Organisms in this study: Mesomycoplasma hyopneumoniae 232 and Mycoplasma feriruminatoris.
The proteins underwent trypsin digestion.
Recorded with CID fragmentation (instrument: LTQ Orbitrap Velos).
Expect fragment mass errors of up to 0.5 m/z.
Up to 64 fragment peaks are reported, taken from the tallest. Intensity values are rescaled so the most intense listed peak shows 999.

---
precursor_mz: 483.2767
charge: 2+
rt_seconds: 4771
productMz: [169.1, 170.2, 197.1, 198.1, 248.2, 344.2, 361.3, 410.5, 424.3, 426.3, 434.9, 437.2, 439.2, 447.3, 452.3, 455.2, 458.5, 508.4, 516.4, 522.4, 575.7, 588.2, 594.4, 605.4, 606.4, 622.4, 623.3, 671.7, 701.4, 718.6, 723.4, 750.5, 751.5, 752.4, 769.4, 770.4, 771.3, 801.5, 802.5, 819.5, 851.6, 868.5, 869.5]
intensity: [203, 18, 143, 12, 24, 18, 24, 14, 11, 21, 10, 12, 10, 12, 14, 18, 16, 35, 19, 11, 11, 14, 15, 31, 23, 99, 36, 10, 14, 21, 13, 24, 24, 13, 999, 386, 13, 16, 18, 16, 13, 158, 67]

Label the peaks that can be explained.
  248.2 y2 +TK
  361.3 y3 +L
  508.4 y4 +F
  622.4 y5 +N
  769.4 y6 +F
  868.5 y7 +V
  197.1 b2 +PV
  718.6 b6
  169.1 a2
  623.3 y5 isotope
  770.4 y6 isotope
  869.5 y7 isotope

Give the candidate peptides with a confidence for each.
PVFNFLTK
Confidence in the match: high, 99%
Close rivals: none found

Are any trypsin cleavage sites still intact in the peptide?
None were missed.

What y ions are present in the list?
y2, y3, y4, y5, y6 and y7.

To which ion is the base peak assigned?
m/z 769.4, ion y6, the last 6 residues (FNFLTK), charge 1+.

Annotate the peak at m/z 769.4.
The ion observed at m/z 769.4 is y6. It represents the last 6 residues (FNFLTK), charge 1+.